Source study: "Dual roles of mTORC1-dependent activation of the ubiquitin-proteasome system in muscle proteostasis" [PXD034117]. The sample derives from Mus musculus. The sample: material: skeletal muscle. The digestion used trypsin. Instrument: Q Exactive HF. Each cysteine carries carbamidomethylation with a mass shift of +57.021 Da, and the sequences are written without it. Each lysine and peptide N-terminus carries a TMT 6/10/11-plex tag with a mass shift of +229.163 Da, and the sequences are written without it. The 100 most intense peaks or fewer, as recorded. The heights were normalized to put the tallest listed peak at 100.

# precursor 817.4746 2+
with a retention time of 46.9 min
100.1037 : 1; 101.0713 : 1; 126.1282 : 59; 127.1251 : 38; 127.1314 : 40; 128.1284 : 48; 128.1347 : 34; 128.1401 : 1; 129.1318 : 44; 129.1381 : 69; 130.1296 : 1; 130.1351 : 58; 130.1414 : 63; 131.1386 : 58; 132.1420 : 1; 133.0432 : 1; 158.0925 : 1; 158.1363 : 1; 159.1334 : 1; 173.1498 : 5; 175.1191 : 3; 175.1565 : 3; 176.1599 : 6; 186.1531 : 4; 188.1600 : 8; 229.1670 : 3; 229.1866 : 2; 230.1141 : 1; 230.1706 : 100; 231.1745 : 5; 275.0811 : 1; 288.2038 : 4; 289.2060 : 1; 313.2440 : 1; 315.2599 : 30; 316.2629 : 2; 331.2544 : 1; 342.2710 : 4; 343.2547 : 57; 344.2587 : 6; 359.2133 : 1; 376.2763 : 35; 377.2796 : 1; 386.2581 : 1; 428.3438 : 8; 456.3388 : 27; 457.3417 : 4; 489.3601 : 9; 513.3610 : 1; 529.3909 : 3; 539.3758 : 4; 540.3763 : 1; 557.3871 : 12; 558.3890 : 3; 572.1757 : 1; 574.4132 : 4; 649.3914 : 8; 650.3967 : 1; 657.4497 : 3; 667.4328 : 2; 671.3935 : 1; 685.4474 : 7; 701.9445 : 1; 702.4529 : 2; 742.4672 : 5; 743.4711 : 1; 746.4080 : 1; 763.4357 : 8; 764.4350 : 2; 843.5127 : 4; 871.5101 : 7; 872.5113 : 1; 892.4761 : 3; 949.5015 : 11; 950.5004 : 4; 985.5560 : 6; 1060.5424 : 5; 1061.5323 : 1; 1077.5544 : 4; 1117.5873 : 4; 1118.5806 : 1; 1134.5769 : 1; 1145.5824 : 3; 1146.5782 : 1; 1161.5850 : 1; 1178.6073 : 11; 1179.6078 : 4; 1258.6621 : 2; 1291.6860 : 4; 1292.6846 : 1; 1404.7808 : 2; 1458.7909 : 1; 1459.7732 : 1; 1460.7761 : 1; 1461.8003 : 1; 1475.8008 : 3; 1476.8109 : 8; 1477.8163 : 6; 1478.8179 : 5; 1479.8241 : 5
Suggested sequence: LITQGENCIK [0.99]
Modifications: only the fixed ones
Chemical formula: C65[13C]8H126N16[15N]2O21S
Calculated monoisotopic mass: 1632.9275 Da
Precursor error: +4.4 ppm
Matched intensity: 90%
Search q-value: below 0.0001
From protein: Complement C3 (C3, P01027)
Protein positions: 713-722
Precursor neutral mass: 1632.935 Da
Order taken from the database: none
Identified fragments:
376.2763  y1+
489.3601  y2+
649.3914  y3+
763.4357  y4+
892.4761  y5+
949.5015  y6+
1077.5544  y7+
1178.6073  y8+
1291.6860  y9+
343.2547  b1+
456.3388  b2+
557.3871  b3+
685.4474  b4+
742.4672  b5+
871.5101  b6+
985.5560  b7+
1145.5824  b8+
1258.6621  b9+
746.4080  y4-NH3+
1161.5850  y8-NH3+
539.3758  b3-H2O+
667.4328  b4-H2O+
315.2599  a1+
428.3438  a2+
529.3909  a3+
657.4497  a4+
843.5127  a6+
1117.5873  a8+
230.1141  int TQ
275.0811  int NC
101.0713  immonium Q
133.0432  immonium C(cam)
230.1706  whole tag
126.1282  reporter
127.1251  reporter
127.1314  reporter
128.1284  reporter
128.1347  reporter
128.1401  reporter
129.1318  reporter
129.1381  reporter
130.1296  reporter
130.1351  reporter
130.1414  reporter
131.1386  reporter
132.1420  reporter isotope
231.1745  whole tag isotope
316.2629  a1+ isotope
344.2587  b1+ isotope
377.2796  y1+ isotope
457.3417  b2+ isotope
540.3763  b3-H2O+ isotope
558.3890  b3+ isotope
650.3967  y3+ isotope
743.4711  b5+ isotope
764.4350  y4+ isotope
872.5113  b6+ isotope
950.5004  y6+ isotope
1146.5782  b8+ isotope
1179.6078  y8+ isotope
1292.6846  y9+ isotope